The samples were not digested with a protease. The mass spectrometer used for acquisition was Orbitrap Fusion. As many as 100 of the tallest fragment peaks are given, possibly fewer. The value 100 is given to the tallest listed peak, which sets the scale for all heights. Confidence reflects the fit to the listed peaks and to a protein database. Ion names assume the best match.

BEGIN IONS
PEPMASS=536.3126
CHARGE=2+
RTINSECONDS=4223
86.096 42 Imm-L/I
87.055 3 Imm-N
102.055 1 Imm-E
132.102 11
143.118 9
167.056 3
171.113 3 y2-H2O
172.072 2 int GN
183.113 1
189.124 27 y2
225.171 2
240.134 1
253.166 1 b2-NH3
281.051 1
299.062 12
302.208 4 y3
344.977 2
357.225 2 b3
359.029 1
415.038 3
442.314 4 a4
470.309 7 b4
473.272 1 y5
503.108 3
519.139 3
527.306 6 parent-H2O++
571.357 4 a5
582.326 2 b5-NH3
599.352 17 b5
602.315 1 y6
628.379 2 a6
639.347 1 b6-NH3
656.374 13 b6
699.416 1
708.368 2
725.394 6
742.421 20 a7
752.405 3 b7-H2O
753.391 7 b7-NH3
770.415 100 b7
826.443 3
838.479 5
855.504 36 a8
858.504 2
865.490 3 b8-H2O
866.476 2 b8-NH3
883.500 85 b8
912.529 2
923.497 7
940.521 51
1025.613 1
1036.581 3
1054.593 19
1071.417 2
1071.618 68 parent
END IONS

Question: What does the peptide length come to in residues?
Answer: Its length is 10 residues.

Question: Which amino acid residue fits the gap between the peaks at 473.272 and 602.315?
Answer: Gap of 129.043 observed, consistent with residue mass 129.043 for glutamate (E).

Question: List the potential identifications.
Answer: RLSIEGNIAV
Certainty: 0.99